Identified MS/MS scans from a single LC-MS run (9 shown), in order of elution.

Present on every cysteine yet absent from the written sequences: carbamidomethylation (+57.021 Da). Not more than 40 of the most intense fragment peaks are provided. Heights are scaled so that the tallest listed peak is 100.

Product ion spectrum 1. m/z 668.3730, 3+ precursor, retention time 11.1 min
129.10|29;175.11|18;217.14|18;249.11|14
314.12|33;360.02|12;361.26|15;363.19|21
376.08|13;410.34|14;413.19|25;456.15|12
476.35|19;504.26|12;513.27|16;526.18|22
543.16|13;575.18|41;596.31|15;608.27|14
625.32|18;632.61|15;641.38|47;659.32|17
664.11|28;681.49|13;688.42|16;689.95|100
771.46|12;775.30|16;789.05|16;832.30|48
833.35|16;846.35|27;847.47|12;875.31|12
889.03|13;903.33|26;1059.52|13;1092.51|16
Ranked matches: {"NAQVIVPPPAIAGSLAQNSR": "99%"}
Chemical formula: C87H147N27O27
Order not shown by the fragments: N1-Q3, P8-I11, N18-S19
Peak annotations: 175.11 = y1, 314.12 = b3, 376.08 = y3, 413.19 = b4, 504.26 = y4, 526.18 = b5, 575.18 = y5, 608.27 = b6-NH3, 625.32 = b6, 641.38 = y13^2, 688.42 = y6, 689.95 = y14^2, 775.30 = y7, 832.30 = y8, 833.35 = y8+i, 903.33 = y9

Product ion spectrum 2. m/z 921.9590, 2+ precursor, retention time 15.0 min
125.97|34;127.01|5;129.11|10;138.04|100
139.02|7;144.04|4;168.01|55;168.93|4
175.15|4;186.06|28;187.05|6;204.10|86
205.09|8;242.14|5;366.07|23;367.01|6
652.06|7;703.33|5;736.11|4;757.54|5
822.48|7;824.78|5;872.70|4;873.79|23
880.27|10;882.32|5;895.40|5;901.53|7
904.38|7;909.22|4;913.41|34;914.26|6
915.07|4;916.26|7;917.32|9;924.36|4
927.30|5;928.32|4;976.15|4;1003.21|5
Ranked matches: {"KSLPDRDDVNTPGSWR": "90%"}
Chemical formula: C78H123N25O27
Order not shown by the fragments: K1-D5, R6-D8, V9-N10, T11-W15
Peak annotations: 175.15 = y1, 652.06 = y11^2, 703.33 = y6, 913.41 = p-H2O^2, 927.30 = b8

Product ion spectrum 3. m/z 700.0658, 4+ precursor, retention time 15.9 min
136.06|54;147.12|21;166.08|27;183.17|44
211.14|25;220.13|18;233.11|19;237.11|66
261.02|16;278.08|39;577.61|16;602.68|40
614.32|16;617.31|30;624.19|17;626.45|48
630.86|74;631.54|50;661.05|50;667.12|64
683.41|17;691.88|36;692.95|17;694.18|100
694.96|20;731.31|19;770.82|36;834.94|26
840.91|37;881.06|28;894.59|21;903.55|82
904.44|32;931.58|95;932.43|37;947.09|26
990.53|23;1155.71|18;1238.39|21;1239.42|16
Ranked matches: {"YNPLTDNSSPTQDHTDGSHLNEQAR": "90%"}
Chemical formula: C114H173N37O46
Order not shown by the fragments: Y1-N2, P3-L4, T5-N7, P10-H14, T15-L20, N21-R25
Peak annotations: 136.06 = imm(Y), 261.02 = b2-NH3, 278.08 = b2, 602.68 = y16^3, 614.32 = y11^2, 617.31 = y5, 661.05 = y18^3, 770.82 = y21^3, 840.91 = y23^3, 903.55 = y16^2, 947.09 = y17^2, 990.53 = y18^2, 1155.71 = y21^2

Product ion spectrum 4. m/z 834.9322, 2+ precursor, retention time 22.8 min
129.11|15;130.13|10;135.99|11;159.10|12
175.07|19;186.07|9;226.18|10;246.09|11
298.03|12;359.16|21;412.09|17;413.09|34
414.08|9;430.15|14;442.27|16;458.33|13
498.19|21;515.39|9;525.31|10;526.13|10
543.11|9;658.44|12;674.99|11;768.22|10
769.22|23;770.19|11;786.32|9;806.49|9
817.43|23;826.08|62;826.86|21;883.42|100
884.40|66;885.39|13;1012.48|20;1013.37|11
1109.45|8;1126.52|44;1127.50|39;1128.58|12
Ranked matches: {"QGEDINEPQSLVLAR": "99%"}
Chemical formula: C70H117N21O26
Order not shown by the fragments: Q1-G2, E3-D4, P8-Q9, S10-L11
Peak annotations: 175.07 = y1, 186.07 = b2, 246.09 = y2, 298.03 = b3-NH3, 359.16 = y3, 412.09 = b4-H2O, 413.09 = b4-NH3, 414.08 = b4-NH3+i, 430.15 = b4, 442.27 = y8^2, 458.33 = y4, 525.31 = b5-H2O, 543.11 = b5, 658.44 = y6, 768.22 = b7-H2O, 769.22 = b7-NH3, 770.19 = b7-NH3+i, 786.32 = b7, 826.08 = p-H2O^2, 883.42 = y8, 884.40 = y8+i, 1012.48 = y9, 1013.37 = y9+i, 1126.52 = y10, 1127.50 = y10+i

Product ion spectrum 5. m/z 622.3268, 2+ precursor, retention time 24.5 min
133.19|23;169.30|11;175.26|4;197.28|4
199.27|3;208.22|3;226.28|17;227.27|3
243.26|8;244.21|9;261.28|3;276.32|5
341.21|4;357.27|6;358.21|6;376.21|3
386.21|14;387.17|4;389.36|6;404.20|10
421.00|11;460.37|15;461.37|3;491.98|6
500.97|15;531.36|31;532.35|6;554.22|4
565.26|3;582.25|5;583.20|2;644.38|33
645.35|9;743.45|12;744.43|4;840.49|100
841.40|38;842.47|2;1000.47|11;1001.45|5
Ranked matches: {"ENCPVLAALTR": "99%"}
Chemical formula: C52H90N16O17S
Order not shown by the fragments: E1-N2
Peak annotations: 175.26 = y1, 226.28 = b2-H2O, 244.21 = b2, 276.32 = y2, 376.21 = a3, 386.21 = b3-H2O, 389.36 = y3, 404.20 = b3, 421.00 = y8^2, 460.37 = y4, 461.37 = y4+i, 500.97 = y9^2 or b4, 531.36 = y5, 532.35 = y5+i, 582.25 = b5-H2O, 644.38 = y6, 645.35 = y6+i, 743.45 = y7, 744.43 = y7+i, 840.49 = y8, 841.40 = y8+i, 1000.47 = y9, 1001.45 = y9+i

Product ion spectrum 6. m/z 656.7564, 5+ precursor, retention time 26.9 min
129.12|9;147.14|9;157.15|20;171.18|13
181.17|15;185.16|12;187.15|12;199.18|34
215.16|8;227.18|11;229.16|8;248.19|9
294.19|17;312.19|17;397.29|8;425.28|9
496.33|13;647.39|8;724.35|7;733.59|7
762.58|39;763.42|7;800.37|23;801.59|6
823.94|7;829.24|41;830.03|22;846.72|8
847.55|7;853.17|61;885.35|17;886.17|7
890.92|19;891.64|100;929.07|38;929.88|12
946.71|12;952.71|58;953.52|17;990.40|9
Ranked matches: {"PTLIALDASLSMLRPVPGRNEHTYQSLATK": "99%"}
Chemical formula: C144H239N41O44S
Order not shown by the fragments: P1-T2, L6-D7, M12-Y24, Q25-A28
Peak annotations: 129.12 = y1-H2O, 147.14 = y1, 171.18 = a2, 181.17 = b2-H2O, 199.18 = b2, 248.19 = y2, 294.19 = b3-H2O, 312.19 = b3, 397.29 = a4, 425.28 = b4, 496.33 = b5, 647.39 = y6, 733.59 = y19^3, 762.58 = y20^3, 800.37 = y21^3, 829.24 = y22^3, 853.17 = y23^3, 929.07 = y25^3, 952.71 = y26^3, 990.40 = y27^3

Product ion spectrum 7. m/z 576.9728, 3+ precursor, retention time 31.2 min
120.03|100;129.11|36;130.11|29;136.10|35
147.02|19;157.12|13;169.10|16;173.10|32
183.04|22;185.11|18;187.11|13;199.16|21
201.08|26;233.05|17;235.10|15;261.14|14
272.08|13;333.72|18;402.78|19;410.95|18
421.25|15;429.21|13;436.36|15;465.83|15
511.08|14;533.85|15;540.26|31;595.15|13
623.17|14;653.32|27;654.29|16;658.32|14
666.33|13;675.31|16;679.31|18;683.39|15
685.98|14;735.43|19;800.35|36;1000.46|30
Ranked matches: {"EVTVNSVTVFITEYK": "90%"}
Chemical formula: C79H125N17O26
Order not shown by the fragments: E1-V4, N5-V7, T8-V9, T12-Y14
Peak annotations: 120.03 = imm(F), 129.11 = y1-H2O, 136.10 = imm(Y), 147.02 = y1, 201.08 = a2, 429.21 = b4, 540.26 = y4, 595.15 = b11^2, 653.32 = y5, 800.35 = y6, 1000.46 = y8

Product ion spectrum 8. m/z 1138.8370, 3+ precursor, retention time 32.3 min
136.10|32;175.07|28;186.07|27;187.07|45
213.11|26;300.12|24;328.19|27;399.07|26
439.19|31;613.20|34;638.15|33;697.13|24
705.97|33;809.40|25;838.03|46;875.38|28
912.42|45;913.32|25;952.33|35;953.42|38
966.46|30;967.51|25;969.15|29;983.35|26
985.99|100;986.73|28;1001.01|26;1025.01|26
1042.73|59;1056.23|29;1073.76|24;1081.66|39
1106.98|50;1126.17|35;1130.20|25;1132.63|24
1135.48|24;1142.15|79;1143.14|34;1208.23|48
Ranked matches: {"ETGELDDLQMAQIFGNYCQEHNEELFQR": "90%"}
Chemical formula: C145H216N40O52S2
Order not shown by the fragments: E1-M10, G15-Q27
Peak annotations: 136.10 = imm(Y), 175.07 = y1, 213.11 = b2-H2O, 399.07 = b4-H2O, 912.42 = y14^2, 983.35 = b9-H2O, 985.99 = y15^2, 1042.73 = y16^2, 1106.98 = y17^2, 1132.63 = b10, 1142.15 = y18^2

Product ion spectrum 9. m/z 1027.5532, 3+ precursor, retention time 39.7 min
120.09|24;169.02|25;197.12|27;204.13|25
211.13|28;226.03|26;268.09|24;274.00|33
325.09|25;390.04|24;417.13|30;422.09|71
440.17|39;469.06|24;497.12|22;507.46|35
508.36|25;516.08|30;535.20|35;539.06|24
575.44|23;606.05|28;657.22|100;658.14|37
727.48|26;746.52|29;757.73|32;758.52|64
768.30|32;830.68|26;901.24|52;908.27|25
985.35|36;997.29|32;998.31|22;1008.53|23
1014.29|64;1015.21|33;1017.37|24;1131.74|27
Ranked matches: {"ICLEEQQLPVAATLPVGYLSIQPLGWGK": "90%"}
Chemical formula: C142H226N34O40S
Order not shown by the fragments: I1-C2, L3-E4, E5-Q7, P9-L14, P15-Q22, P23-G25, G27-K28
Peak annotations: 204.13 = y2, 274.00 = b2, 390.04 = y3, 516.08 = b4, 657.22 = y6, 658.14 = y6+i, 757.73 = y14^2, 768.30 = y7-NH3, 901.24 = b7, 985.35 = y9 or y19^2, 997.29 = b8-NH3, 998.31 = b8-NH3+i, 1014.29 = b8, 1015.21 = b8+i

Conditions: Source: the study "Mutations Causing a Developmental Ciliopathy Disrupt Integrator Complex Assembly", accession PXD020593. The study covers Drosophila melanogaster and Homo sapiens. Proteins were subjected to digestion with trypsin. Instrument used: Orbitrap Fusion. Fragments were measured at unit resolution, so match them within 0.5 m/z.